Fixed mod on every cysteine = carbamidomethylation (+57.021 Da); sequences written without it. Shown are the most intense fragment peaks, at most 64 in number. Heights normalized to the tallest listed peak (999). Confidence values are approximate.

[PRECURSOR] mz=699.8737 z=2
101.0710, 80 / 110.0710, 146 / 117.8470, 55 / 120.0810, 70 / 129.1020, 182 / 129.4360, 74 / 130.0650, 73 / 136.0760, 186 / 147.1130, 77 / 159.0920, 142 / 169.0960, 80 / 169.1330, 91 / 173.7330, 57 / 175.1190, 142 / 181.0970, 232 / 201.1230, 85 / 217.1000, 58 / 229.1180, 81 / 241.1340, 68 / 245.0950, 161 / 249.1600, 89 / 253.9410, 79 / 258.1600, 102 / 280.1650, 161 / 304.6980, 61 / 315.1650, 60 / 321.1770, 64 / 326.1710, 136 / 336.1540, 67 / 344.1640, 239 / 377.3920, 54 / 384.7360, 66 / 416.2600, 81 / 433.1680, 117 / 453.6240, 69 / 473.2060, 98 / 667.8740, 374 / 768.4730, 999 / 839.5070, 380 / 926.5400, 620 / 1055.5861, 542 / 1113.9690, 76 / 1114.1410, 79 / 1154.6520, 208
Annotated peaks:
m/z 169.10: internal-AP
m/z 175.12: y1
m/z 181.10: b2-CH4SO
m/z 201.12: internal-VE-CO
m/z 217.10: a2
m/z 229.12: internal-VE
m/z 245.10: b2
m/z 280.17: b3-CH4SO
m/z 326.17: internal-PVE
m/z 344.16: b3
m/z 384.74: y8++
m/z 416.26: y4
m/z 473.21: b4
m/z 667.87: p-CH4SO++
m/z 768.47: y8
m/z 839.51: y9
m/z 926.54: y10
m/z 1055.59: y11
m/z 1154.65: y12
Best match: M(+15.99)PVESAPAALAAVR - near certain, 99%
Intensity explained: 68% | Bonds covered: 7 of 13 | Protein match: Prephenate dehydratase (pheA, P9WIC3) | Location: 38-51 | Residues the ladder does not order: M1-P2, P7-L10, A11-V13

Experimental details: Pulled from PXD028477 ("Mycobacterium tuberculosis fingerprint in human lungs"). Organisms in this study: Homo sapiens and Mycobacterium tuberculosis H37Rv. Sample conditions: material: exhaled breath condensate; extract: total protein, trypsin digest. Proteolysis: trypsin. The spectra were recorded on Q Exactive HF-X.